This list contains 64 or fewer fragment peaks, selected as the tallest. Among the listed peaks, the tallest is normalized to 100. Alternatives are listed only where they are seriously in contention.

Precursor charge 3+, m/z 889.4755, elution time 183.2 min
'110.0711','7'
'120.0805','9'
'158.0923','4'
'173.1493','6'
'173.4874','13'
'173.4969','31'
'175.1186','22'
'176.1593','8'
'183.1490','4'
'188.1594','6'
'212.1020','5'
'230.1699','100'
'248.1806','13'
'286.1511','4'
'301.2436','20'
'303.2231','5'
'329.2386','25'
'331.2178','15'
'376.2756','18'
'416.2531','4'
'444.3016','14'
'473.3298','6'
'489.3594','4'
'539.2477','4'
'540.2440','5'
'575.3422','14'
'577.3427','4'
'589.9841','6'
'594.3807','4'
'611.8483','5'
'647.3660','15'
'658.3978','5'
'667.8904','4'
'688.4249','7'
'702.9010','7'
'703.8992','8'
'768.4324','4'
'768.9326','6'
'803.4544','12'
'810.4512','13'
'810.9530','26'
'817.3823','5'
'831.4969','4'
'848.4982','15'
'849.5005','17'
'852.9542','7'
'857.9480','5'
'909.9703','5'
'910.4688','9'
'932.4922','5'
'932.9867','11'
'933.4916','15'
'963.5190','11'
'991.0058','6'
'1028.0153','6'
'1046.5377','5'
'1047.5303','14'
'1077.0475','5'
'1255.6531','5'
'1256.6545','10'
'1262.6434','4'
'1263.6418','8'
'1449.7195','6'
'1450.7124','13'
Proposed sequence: [TMT6plex]-TLMLN[Deamidated]EDK[TMT6plex]PSDDFSVVLQR, probability 0.99
Calculated mass: 2665.4039 Da
Precursor mass error: +0.3 ppm
Bonds covered: 11 of 18
From protein: Sarcalumenin (SRL, F1RK48)
Position in protein: 372-390
Fragment annotation:
175.12: y1
848.50: y7
963.52: y8
1262.64: y11
810.45: y12^2
1046.54: y16^2
331.22: b1
444.30: b2
575.34: b3
688.42: b4
803.45: b5
932.49: b6
1047.53: b7
702.90: b8^2
909.97: b12^2
158.09: y1-17
286.15: y2-17
303.22: a1
120.08: imm. F
230.17: cleaved tag
910.47: b12^2 isotope

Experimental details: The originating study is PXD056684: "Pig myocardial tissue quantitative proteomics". Biological source: Sus scrofa domesticus. Sample details: strain: Large White; material: myocardial tissue. For digestion, trypsin was used. These are HCD spectra acquired on Orbitrap Fusion.